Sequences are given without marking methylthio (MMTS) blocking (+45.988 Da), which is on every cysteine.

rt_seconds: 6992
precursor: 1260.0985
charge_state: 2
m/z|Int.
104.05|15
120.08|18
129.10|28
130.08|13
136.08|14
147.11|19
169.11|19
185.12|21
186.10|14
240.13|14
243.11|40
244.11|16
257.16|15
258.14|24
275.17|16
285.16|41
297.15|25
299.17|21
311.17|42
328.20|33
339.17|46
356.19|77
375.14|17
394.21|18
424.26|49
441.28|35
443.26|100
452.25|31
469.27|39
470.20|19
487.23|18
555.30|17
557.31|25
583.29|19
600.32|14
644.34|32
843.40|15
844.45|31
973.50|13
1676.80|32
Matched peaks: {"443.26": "y4", "356.19": "b4", "339.17": "b4-NH3", "285.16": "b3", "328.20": "y3-H2O", "644.34": "y6", "1676.80": "y16", "452.25": "b5-NH3", "844.45": "y8", "297.15": "internal-PAQ", "557.31": "y5", "258.14": "y2-NH3", "583.29": "b6-NH3", "375.14": "internal-MQD", "275.17": "y2", "104.05": "immonium M", "257.16": "a3", "843.40": "b8", "600.32": "b6", "973.50": "y9"}
Suggested sequence: LGNALMQDPSMSGMLESLSNPAQK (fairly confident, 90%)
Mods: none
Theoretical neutral mass: 2518.1866 Da
Mass error: -1.6 ppm
Backbone bonds with an ion: 10 of 23
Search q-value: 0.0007
Species: Solanum tuberosum

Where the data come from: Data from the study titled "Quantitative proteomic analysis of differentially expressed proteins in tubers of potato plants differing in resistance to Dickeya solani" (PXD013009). This sample is of Solanum tuberosum origin. Protease for the digest: trypsin. Instrument: Q Exactive.